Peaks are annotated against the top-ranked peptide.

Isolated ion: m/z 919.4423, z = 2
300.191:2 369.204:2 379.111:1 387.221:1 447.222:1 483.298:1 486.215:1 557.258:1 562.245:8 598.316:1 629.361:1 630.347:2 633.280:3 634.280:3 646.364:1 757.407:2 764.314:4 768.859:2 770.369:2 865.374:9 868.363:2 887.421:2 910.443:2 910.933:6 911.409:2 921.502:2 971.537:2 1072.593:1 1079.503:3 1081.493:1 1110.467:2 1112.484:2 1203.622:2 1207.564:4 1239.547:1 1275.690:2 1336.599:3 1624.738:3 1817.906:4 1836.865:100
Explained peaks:
b3 300.191
b4 387.221
y4 447.222
y5 562.245
b6 629.361
y6 633.280
b7 757.407
precursor-H2O 2+ 910.443
precursor-NH3 2+ 910.933
y9 1081.493
Interpretation: VISSIEQK[Lactyl]TM[Oxidation]ADGNEK (confidence 40%)
Measured neutral mass: 1836.870 Da

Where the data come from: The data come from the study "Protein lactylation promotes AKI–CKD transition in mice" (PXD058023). The sample was taken from Mus musculus. Kidney tissue ground in liquid nitrogen and lysed in 8 M urea with deacetylase inhibitors (NAM, TSA). Proteins reduced with DTT, alkylated with iodoacetamide and digested with trypsin. Lactyl-lysine peptides enriched, analysed by LC-MS/MS on a timsTOF Pro. Experimental condition: material: kidney. Protease used: trypsin. Spectra were acquired on timsTOF Pro. Processing: isotope clusters collapsed and converted to charge 1; other peaks left as measured.